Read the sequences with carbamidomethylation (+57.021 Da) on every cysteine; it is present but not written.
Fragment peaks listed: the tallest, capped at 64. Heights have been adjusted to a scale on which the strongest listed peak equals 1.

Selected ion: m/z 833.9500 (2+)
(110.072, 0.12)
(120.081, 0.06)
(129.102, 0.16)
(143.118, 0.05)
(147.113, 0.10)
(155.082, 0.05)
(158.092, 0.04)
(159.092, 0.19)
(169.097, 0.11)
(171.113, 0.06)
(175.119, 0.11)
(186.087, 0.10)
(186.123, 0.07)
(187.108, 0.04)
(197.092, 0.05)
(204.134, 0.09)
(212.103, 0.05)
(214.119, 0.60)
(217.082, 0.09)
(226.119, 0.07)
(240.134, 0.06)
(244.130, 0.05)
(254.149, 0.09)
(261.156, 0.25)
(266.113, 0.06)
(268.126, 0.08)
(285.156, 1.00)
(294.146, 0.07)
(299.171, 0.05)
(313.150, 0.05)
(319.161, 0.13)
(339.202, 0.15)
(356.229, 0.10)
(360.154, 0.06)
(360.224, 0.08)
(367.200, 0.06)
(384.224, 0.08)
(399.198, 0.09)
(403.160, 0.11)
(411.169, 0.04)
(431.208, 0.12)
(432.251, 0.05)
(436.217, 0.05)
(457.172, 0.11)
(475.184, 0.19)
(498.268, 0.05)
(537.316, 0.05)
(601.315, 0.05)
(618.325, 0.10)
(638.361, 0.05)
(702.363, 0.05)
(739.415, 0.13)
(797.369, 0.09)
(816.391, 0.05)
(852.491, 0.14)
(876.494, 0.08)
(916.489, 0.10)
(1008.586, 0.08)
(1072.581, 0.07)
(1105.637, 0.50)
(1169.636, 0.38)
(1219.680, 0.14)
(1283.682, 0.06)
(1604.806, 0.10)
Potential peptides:
1. VNAVNPGVITTGIHM(+15.99)K: confident
Precursor mass error: -1.1 ppm
Matched intensity: 65%
Cleavages seen: 11 of 15
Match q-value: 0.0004
Protein's organism: Spodoptera frugiperda
Precursor neutral mass: 1665.885 Da
Annotated peaks: 147.113 -> y1 +K, 294.146 -> y2 +M(+15.99), 431.208 -> y3 +H, 601.315 -> y5 +GI, 702.363 -> y6 +T, 916.489 -> y8 +IT, 1072.581 -> y10 +GV, 1169.636 -> y11 +P, 1283.682 -> y12 +N, 214.119 -> b2 +VN, 285.156 -> b3 +A, 384.224 -> b4 +V, 498.268 -> b5 +N, 129.102 -> y1-H2O, 537.316 -> y5-CH4SO, 638.361 -> y6-CH4SO, 739.415 -> y7-CH4SO, 852.491 -> y8-CH4SO, 1008.586 -> y10-CH4SO, 1105.637 -> y11-CH4SO, 197.092 -> b2-NH3, 268.126 -> b3-NH3, 367.200 -> b4-NH3, 1219.680 -> b13-NH3, 186.123 -> a2, 356.229 -> a4, 143.118 -> AV-CO internal, 155.082 -> PG internal, 158.092 -> NA-CO internal, 171.113 -> AV internal, 186.087 -> NA internal, 212.103 -> NP internal, 254.149 -> PGV internal, 399.198 -> NAVN internal, 110.072 -> imm. H

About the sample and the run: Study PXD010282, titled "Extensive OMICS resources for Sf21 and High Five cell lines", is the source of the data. The study's record names Spodoptera frugiperda and Trichoplusia ni. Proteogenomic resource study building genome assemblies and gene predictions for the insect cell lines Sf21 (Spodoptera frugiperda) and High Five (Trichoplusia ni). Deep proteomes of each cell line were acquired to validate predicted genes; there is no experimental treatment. Digestion protease: trypsin. Fragments with a clear isotope pattern were recalculated as singly charged ions.